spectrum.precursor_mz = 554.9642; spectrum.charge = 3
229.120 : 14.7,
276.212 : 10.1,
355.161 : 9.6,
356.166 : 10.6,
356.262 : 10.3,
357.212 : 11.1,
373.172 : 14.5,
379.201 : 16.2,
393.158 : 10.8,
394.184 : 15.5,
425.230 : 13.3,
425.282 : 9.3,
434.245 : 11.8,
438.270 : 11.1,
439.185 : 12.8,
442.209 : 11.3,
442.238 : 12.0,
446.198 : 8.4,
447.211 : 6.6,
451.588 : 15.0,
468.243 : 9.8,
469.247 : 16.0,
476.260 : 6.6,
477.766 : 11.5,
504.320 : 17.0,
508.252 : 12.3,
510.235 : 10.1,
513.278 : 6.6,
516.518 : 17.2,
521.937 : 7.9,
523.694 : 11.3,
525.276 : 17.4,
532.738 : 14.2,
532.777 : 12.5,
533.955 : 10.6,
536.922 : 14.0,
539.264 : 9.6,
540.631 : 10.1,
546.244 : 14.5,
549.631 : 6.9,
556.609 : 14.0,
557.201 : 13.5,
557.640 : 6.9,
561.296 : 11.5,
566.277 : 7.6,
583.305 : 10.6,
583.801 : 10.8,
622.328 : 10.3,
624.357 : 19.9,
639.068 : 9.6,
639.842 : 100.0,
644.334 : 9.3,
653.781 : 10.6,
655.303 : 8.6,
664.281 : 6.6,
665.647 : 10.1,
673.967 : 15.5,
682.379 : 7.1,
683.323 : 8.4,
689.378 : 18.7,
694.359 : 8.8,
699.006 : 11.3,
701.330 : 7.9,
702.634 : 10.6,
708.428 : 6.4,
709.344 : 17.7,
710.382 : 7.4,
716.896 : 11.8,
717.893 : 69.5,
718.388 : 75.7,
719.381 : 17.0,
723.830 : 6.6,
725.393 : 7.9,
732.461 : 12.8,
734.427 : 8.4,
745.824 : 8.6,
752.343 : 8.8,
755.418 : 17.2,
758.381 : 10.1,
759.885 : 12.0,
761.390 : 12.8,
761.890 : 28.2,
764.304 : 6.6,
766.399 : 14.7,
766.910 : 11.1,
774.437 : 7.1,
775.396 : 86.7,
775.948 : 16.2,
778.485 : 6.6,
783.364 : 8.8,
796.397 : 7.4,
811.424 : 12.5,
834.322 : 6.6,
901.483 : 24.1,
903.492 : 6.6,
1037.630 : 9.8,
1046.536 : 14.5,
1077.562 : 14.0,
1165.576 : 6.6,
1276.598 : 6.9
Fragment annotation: 901.48 y7; 532.78 y8++ +Y; 639.84 y10++ +TL; 689.38 y11++ +V; 717.89 y12++ +G; 775.40 y13++ +D; 229.12 b2 +LD; 356.26 y3-H2O; 442.24 y7-H2O++; 1046.54 y8-H2O; 766.40 y13-H2O++; 468.24 b5-H2O; 357.21 internal EVK; 373.17 internal DGVT
Sequence: LDGVTLYFNHEVKK
How sure: 0.90
PTMs: none
Formula: C77H119N19O22
Monoisotopic mass: 1661.8777 Da
Intensity explained: 29%
Bond coverage: 6 of 13
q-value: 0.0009
Neutral mass: 1661.871 Da
Order taken from the database: T5-L6, F8-K14

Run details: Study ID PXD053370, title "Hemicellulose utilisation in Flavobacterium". This sample is of Flavobacterium sp. F52 origin. The sample: strain: DSM2064 (UW101); material: whole cells; medium: minimal A medium with glucose. Cleavage enzyme: trypsin. Instrument used: Orbitrap Fusion.